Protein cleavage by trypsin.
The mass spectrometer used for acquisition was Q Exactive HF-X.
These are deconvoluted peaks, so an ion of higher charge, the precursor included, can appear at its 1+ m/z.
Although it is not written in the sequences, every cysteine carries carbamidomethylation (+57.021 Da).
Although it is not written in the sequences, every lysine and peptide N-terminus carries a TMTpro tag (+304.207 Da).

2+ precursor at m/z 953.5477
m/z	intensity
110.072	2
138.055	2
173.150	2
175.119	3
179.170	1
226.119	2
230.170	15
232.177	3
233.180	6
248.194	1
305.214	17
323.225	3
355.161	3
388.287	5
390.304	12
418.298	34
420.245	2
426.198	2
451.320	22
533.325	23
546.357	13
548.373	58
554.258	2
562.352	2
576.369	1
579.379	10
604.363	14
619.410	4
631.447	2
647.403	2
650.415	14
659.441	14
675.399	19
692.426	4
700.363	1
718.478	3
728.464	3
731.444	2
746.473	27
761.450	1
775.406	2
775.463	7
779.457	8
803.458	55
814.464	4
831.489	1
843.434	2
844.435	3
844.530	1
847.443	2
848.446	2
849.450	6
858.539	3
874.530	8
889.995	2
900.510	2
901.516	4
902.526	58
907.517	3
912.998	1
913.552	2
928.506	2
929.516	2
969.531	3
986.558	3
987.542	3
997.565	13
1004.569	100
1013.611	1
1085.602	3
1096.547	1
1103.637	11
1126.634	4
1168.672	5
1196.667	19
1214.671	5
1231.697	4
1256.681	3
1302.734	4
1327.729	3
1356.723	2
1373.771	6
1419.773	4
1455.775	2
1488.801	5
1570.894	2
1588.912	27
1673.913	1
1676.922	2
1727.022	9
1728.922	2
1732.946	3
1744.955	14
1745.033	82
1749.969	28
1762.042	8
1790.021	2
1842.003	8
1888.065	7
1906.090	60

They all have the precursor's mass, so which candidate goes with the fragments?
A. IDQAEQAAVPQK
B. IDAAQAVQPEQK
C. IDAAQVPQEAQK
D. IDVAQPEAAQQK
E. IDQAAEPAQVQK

C. The number of matched b and y ions is 8 for A, 14 for B, 20 for C, 9 for D and 10 for E.

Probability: 99%
Annotation: 226.119: int. PQ | 305.214: cleaved tag | 355.161: int. PQE | 390.304: a1 | 418.298: b1 | 426.198: int. PQEA | 451.320: y1 | 533.325: b2 | 554.258: int. PQEAQ | 562.352: y2-17 | 576.369: a3 | 579.379: y2 | 604.363: b3 | 647.403: a4 | 650.415: y3 | 675.399: b4 | 761.450: y4-18 | 775.463: a5 | 779.457: y4 | 803.458: b5 | 874.530: a6 | 902.526: b6 | 907.517: y5 | 986.558: y6-18 | 987.542: y6-17 | 1004.569: y6 | 1103.637: y7 | 1214.671: y8-17 | 1231.697: y8 | 1256.681: b9 | 1302.734: y9 | 1327.729: b10 | 1373.771: y10 | 1455.775: b11 | 1488.801: y11 | 1906.090: prec